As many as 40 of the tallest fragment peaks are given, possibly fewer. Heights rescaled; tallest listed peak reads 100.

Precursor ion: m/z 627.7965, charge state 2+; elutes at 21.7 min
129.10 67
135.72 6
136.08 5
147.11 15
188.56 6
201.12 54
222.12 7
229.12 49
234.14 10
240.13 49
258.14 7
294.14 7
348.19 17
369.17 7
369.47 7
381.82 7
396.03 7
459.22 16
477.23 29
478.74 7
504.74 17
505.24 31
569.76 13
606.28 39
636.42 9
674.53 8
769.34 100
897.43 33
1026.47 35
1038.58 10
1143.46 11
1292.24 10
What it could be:
1. VEEKYEENSK [almost certain]
PTMs: none
Chemical formula: C53H83N13O22
Error: +0.7 ppm
Intensity explained: 84%
From protein: Serine/threonine-protein kinase Nek11 (NEK11, Q8NG66)
Position in protein: 364-373
Protein's organism: Homo sapiens
Order not shown by the fragments: V1-E2
Peak labels: 129.10 (y1-H2O+); 136.08 (immonium Y); 147.11 (y1+); 201.12 (a2+); 229.12 (b2+); 234.14 (y2+); 240.13 (int. EK-H2O); 258.14 (int. EK); 348.19 (y3+); 459.22 (y4-H2O+); 477.23 (y4+); 504.74 (y8-H2O++); 505.24 (y8-NH3++); 569.76 (y9-NH3++); 606.28 (y5+); 769.34 (y6+); 897.43 (y7+); 1026.47 (y8+)

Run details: Source organism: Homo sapiens. The fragments were produced by HCD.